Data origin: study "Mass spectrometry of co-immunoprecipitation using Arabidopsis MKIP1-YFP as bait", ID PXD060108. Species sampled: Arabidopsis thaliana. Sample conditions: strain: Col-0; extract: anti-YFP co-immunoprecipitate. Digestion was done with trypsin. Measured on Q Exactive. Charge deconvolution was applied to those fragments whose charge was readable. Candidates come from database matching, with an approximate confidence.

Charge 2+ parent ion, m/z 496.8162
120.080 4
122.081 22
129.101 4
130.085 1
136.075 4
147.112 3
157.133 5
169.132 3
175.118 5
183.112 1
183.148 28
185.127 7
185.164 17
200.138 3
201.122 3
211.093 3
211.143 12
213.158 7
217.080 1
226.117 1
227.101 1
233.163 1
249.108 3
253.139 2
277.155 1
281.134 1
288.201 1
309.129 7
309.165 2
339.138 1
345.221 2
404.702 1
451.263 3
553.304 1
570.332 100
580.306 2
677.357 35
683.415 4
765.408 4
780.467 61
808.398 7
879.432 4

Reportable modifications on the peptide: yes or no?
Negative.

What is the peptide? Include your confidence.
LVPLPQGLR (0.99)

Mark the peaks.
y1 175.118, y2 288.201, y3 345.221, y5 570.332, y6 683.415, y7 780.467, b2 213.158, y5-NH3 553.304, y5-NH3++ 277.155, a2 185.164, internal PL-CO 183.148, internal PL 211.143, internal PQ 226.117

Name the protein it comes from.
Probable manganese-transporting ATPase PDR2 (PDR2, Q9LT02), residues 1122 to 1130 (other genes whose proteins hold it: 2).

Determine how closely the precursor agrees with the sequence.
Calculated m/z 496.8162 implies an error of 0.0 ppm.

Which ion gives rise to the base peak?
Peak at m/z 570.332, assigned y5: the last 5 residues (PQGLR), charge 1+.